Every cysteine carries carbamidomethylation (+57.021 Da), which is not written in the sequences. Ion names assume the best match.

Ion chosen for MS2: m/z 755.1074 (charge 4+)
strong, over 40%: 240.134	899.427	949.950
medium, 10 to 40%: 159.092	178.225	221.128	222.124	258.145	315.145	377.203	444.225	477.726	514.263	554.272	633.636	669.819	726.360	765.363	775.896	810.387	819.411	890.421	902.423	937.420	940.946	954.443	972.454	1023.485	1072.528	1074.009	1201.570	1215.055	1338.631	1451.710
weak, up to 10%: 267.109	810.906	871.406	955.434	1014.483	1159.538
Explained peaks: 377.203 = y3; 514.263 = y4; 765.363 = y6; 902.423 = y7; 1072.528 = y9; 1201.570 = y10; 1338.631 = y11; 669.819 = y11²⁺; 1451.710 = y12; 726.360 = y12²⁺; 775.896 = y13²⁺; 819.411 = y14²⁺; 899.427 = y15²⁺; 949.950 = y16²⁺; 633.636 = y16³⁺; 1023.485 = y17²⁺; 1074.009 = y18²⁺; 1159.538 = y20²⁺; 258.145 = b2; 444.225 = b3; 871.406 = b7; 972.454 = b8; 890.421 = y15-H2O²⁺; 940.946 = y16-H2O²⁺; 1014.483 = y17-H2O²⁺; 1215.055 = y21-NH3²⁺; 240.134 = b2-H2O; 554.272 = b4-H2O; 954.443 = b8-H2O; 955.434 = b8-NH3; 477.726 = b8-H2O²⁺; 267.109 = internal-HE; 315.145 = internal-WQ; 159.092 = Imm-W
Sequences that fit: {"EKWQQGNTFTCSVLHEGLHNHHTEK": 0.99}
Chemical formula: C130H193N41O41S
Theoretical neutral mass: 3016.3998 Da
Error: +0.2 ppm
Measured neutral mass: 3016.400 Da
Stretches of unproven order: E1-K2, G6-N7, G17-L18, N20-H21, T23-K25

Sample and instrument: The sample analysed here came from Plasmodium berghei anka. Experimental condition: strain: ANKA; extract: anti-HA co-immunoprecipitation.